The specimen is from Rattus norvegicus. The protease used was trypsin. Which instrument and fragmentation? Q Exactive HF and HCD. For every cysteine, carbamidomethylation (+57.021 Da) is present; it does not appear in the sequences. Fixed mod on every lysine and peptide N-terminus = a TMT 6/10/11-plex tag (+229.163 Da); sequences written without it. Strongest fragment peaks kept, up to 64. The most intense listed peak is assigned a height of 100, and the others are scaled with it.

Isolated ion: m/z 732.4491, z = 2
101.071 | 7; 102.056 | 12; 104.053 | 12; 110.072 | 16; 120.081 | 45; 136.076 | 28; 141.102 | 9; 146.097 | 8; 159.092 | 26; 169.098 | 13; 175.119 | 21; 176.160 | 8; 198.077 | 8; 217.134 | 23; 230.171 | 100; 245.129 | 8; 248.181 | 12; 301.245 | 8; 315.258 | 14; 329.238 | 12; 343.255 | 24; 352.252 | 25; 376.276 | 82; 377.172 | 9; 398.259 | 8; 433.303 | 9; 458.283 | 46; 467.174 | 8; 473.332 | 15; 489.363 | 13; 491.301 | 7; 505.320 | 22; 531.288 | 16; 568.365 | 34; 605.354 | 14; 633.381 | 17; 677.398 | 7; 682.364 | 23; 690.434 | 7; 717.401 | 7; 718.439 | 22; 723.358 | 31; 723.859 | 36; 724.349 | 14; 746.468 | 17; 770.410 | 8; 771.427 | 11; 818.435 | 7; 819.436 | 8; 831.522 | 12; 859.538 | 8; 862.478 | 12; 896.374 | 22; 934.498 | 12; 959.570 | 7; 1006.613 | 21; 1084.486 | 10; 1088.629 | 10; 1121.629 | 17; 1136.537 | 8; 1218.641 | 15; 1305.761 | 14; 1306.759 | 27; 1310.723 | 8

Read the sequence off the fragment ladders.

The precursor is at m/z 732.4491, its charge is 2+, and its neutral mass is 1462.884 Da.

y series, reading in from the C-terminus, initial value water plus a proton (19.018):
y1 376.276: +357.258 = K(+229.16)
y2 505.320: +129.044 = E
y3 633.381: +128.061 = Q
y4 746.468: +113.087 = L/I
y5 859.538: +113.070 = L/I
y6 1006.613: +147.075 = F
y7 1121.629: +115.016 = D
End of the y ladder to MH+: 342.26 = L/I with the terminal +229.16

b series, read from the N-terminus, starting from a proton (1.007):
b1 343.255: +342.248 = L/I with the terminal +229.16
b2 458.283: +115.028 = D
b3 605.354: +147.071 = F
b4 718.439: +113.085 = L/I
b5 831.522: +113.083 = L/I
b6 959.570: +128.048 = Q
b7 1088.629: +129.059 = E
Gap between the last b ion and the whole peptide (MH+, less water): 357.25 = K(+229.16)

The peptide in the match is LDFLLQEK, at 1462.880 Da by calculation. Note that the steps do not separate L from I.

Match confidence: 0.99
Explained peaks:
376.276: y1
505.320: y2
633.381: y3
746.468: y4
859.538: y5
1006.613: y6
1121.629: y7
343.255: b1
458.283: b2
605.354: b3
718.439: b4
831.522: b5
959.570: b6
1088.629: b7
315.258: a1
101.071: imm Q
102.056: imm E
120.081: imm F
230.171: whole tag